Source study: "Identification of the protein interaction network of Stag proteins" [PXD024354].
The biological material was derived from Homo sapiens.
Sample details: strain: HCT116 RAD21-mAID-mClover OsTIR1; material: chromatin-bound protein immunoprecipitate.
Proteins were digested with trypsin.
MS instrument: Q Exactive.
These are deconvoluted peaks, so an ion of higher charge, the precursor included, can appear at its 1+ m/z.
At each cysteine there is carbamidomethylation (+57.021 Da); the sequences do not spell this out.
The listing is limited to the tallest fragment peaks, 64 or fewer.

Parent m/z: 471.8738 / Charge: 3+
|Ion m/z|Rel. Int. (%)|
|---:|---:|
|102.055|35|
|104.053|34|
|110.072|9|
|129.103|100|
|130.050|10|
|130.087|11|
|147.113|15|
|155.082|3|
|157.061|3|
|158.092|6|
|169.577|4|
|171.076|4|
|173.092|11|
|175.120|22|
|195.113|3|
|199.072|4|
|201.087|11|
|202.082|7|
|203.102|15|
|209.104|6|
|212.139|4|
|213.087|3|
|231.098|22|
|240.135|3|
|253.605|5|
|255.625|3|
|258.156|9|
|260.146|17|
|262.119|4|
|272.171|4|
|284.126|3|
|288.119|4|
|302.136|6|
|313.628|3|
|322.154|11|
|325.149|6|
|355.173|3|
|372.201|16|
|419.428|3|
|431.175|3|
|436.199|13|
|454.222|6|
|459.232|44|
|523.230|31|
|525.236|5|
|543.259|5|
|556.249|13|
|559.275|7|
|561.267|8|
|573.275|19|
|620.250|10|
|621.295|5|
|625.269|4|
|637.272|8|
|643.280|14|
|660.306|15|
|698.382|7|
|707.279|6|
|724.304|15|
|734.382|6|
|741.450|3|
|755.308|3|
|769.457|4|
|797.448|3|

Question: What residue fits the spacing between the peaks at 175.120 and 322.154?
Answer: The interval measures 147.034 and matches methionine (M) with oxidation, residue mass 147.035.

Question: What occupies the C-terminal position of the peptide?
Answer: Arginine (R).

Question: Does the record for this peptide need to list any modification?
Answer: Yes, this peptide carries oxidation on M11.

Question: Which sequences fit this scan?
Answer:
#1 MKTEAESNSNM[Oxidation]R [secure, 99%]

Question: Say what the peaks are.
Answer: 102.055 [immonium E], 104.053 [immonium M], 158.092 [y1-NH3], 175.120 [y1], 253.605 [y4-NH3²⁺], 258.156 [y2-CH4SO], 260.146 [b2], 262.119 [y4²⁺], 284.126 [internal-TEA-H2O], 288.119 [internal-AES], 302.136 [internal-TEA], 322.154 [y2], 372.201 [y3-CH4SO], 431.175 [internal-TEAE], 436.199 [y3], 459.232 [y4-CH4SO], 523.230 [y4], 543.259 [b5-H2O], 561.267 [b5], 573.275 [y5-CH4SO], 620.250 [b11²⁺], 637.272 [y5], 660.306 [y6-CH4SO], 707.279 [y6-NH3], 724.304 [y6]

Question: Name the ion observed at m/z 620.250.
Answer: Identity of m/z 620.250: b11²⁺ - the first 11 residues (MKTEAESNSNM), charge 2+.